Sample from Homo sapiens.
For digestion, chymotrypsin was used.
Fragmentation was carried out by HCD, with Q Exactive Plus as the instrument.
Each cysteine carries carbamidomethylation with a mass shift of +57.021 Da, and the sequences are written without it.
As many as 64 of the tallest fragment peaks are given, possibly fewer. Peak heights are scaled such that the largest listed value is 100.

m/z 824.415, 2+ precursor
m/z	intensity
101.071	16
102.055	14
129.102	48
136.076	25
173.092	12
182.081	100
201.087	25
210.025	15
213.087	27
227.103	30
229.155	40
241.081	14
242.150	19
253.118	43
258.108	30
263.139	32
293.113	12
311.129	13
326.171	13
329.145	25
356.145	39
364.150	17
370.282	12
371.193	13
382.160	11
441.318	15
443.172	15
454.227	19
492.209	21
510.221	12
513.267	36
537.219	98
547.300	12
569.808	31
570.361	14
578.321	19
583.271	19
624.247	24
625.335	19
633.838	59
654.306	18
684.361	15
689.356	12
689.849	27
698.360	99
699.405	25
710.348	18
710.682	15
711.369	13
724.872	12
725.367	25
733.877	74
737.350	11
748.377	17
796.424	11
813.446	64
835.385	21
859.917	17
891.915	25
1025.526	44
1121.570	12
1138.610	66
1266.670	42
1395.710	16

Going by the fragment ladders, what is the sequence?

With a charge of 2+, the precursor at m/z 824.415 amounts to 1646.815 Da as a neutral molecule.

y ladder, read from the C-terminal end, beginning with water plus a proton (19.018):
y1 182.081: +163.063 = Y
y2 253.118: +71.037 = A
y3 382.160: +129.042 = E
y4 510.221: +128.061 = Q
y ion 835.385: +325.164 = an unassigned stretch
Final y -> MH+: 812.44 = an unassigned stretch

With a proton (1.007) as the starting point, the b ladder from the N-terminus reads:
b ion 370.282: +369.275 = an unassigned stretch
b ion 441.318: +71.036 = A
b ion 570.361: +129.043 = E
b ion 699.405: +129.044 = E
b ion 813.446: +114.041 = N
b ion 1025.526: +212.080 = maybe D + P; order not shown
b ion 1138.610: +113.084 = L/I
b ion 1266.670: +128.060 = Q
b ion 1395.710: +129.040 = E
Beyond the last b ion, up to the whole peptide (MH+, less water): 234.10 = maybe A + Y, or F + S, or H + P; order not shown

Result: (369.275 Da)AEEN(212.080 Da)LQEAY, incomplete where a mass is shown. L = Leu or Ile.

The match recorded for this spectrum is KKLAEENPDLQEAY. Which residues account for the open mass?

369.275 = KKL (calculated 369.274)
212.080 = PD (calculated 212.080)
Calculated mass 1646.815 Da; observed 1646.815 Da.

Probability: 99%
Interpreted peaks: 101.07 immonium Q; 102.06 immonium E; 136.08 immonium Y; 173.09 int(AE-CO); 182.08 y1+; 201.09 int(AE); 213.09 int(PD); 242.15 int(LQ); 253.12 y2+; 258.11 int(QE); 326.17 int(PDL); 329.15 int(QEA); 364.15 y3-H2O+; 370.28 b3+; 371.19 int(LQE); 382.16 y3+; 441.32 b4+; 454.23 int(PDLQ); 492.21 y4-H2O+; 510.22 y4+; 513.27 b9++; 569.81 b10++; 570.36 b5+; 583.27 int(PDLQE); 633.84 b11++; 654.31 int(PDLQEA); 689.36 b12-H2O++; 689.85 b12-NH3++; 698.36 b12++; 699.41 b6+; 724.87 b13-H2O++; 725.37 b13-NH3++; 733.88 b13++; 796.42 b7-NH3+; 813.45 b7+; 835.39 y7+; 1025.53 b9+; 1138.61 b10+; 1266.67 b11+; 1395.71 b12+